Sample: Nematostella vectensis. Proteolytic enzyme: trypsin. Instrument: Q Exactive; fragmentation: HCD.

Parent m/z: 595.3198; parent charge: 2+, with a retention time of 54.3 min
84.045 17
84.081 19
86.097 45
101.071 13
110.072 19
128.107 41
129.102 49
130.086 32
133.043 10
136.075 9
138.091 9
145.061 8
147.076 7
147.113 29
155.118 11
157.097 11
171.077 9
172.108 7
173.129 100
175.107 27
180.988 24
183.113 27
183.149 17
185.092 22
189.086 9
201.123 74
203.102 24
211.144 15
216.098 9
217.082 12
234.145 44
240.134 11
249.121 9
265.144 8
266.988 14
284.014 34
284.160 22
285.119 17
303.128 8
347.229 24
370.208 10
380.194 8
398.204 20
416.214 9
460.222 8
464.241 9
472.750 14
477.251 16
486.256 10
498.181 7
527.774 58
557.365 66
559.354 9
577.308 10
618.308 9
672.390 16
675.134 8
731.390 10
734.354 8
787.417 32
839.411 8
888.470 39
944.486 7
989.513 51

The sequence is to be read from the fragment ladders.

With a charge of 2+, the precursor at m/z 595.3198 amounts to 1188.625 Da as a neutral molecule.

Series: y; read from: C-terminus; start: water plus a proton (19.018):
y1 147.113: +128.095 = K
y2 234.145: +87.032 = S
y3 347.229: +113.084 = L/I
y5 557.365: +210.136 = maybe L/I + P; order not shown
y6 672.390: +115.025 = D
y7 787.417: +115.027 = D
y8 888.470: +101.053 = T
y9 989.513: +101.043 = T
The last y ion falls 200.12 short of MH+, which corresponds to maybe L/I + S, or T + V; order not shown

That gives [200.12]TTDD[210.136]LSK; these steps do not settle the rest. Leu and Ile weigh the same, so both are written L.

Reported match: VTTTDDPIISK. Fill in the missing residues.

200.12 = VT (calculated 200.116)
210.136 = PI (calculated 210.137)
Total: 1188.624 Da calculated, 1188.625 Da from the precursor.

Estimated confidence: almost certain
Ions assigned: 84.081 immonium K-NH3; 86.097 immonium L/I; 129.102 y1-H2O; 130.086 y1-NH3; 147.113 y1; 173.129 a2; 175.107 internal TT-CO; 183.113 b2-H2O; 183.149 internal PI-CO; 185.092 internal TT-H2O; 189.086 internal TD-CO; 201.123 b2; 203.102 internal TT; 211.144 internal PI; 217.082 internal TD; 234.145 y2; 284.160 b3-H2O; 347.229 y3; 486.256 y9-H2O++; 557.365 y5; 672.390 y6; 787.417 y7; 888.470 y8; 989.513 y9